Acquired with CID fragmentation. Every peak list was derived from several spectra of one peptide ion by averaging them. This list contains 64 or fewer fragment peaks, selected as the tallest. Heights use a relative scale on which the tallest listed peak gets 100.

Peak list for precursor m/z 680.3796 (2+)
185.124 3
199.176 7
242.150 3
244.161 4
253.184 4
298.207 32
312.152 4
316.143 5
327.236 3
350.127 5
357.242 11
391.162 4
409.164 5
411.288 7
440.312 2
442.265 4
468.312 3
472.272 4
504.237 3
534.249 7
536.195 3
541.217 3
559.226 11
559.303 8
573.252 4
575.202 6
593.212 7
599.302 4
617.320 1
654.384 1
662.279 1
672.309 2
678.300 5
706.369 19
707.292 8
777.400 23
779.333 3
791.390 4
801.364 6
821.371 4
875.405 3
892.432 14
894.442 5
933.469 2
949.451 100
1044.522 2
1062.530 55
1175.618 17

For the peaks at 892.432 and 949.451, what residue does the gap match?
Delta = 57.019; match: glycine (G) (residue mass 57.021).

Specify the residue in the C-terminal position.
Residue: lysine (K).

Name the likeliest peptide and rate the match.
#1 ALLLGDAFSDLPK | 99%

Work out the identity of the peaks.
b2 185.124; y2 244.161; b3 298.207; int. SDL 316.143; int. FSD 350.127; y3 357.242; int. GDAF 391.162; b4 411.288; a5 440.312; b5 468.312; y4 472.272; y5 559.303; b7 654.384; y6 706.369; y7 777.400; y8-NH3 875.405; y8 892.432; y9 949.451; y10-H2O 1044.522; y10 1062.530; y11 1175.618

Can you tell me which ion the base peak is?
The m/z 949.451 peak is y9, meaning the last 9 residues (GDAFSDLPK), charge 1+.

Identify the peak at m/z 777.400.
The signal at m/z 777.400 is annotated y7: the last 7 residues (AFSDLPK), charge 1+.

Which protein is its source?
DNA (cytosine-5)-methyltransferase 2 (ZMET5, Q9ARI6), residues 659 to 671 (not unique: other genes encoding it, 1).